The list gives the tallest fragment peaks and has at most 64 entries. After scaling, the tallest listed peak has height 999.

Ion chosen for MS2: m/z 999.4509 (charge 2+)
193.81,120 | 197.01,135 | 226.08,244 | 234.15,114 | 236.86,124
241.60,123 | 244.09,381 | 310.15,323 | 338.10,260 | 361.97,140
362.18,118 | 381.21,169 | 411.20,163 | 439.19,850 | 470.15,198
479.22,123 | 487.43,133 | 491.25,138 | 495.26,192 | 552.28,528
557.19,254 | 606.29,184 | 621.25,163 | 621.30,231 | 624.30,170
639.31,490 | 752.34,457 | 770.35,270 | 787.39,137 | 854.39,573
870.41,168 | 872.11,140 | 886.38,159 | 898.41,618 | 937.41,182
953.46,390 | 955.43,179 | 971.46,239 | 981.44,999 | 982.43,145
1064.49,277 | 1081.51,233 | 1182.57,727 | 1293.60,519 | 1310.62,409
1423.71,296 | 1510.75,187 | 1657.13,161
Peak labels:
mz,ion
234.15,y2
381.21,y3
495.26,y4
624.30,y5
854.39,y7
953.46,y8
1182.57,y10
1310.62,y11
1423.71,y12
1510.75,y13
244.09,b2
606.29,y5-H2O
1064.49,y9-NH3
1293.60,y11-NH3
226.08,b2-H2O
470.15,b4-H2O
557.19,b5-H2O
Rank 1: ENEDSLQTQVTEENFSK (high)
Chemical formula: C82H128N22O36; Calculated mass: 1996.8862 Da; Share of listed intensity explained: 39%; Backbone bonds with an ion: 11 of 16; Protein's organism: Saccharomyces cerevisiae

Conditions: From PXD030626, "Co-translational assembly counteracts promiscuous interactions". The sample was taken from Saccharomyces cerevisiae. Experimental condition: material: affinity pull-down eluate. Proteins were cut into peptides with trypsin. The instrument in this experiment was Orbitrap Fusion Lumos. Fragment peaks have been charge-reduced to 1+ wherever their charge could be determined.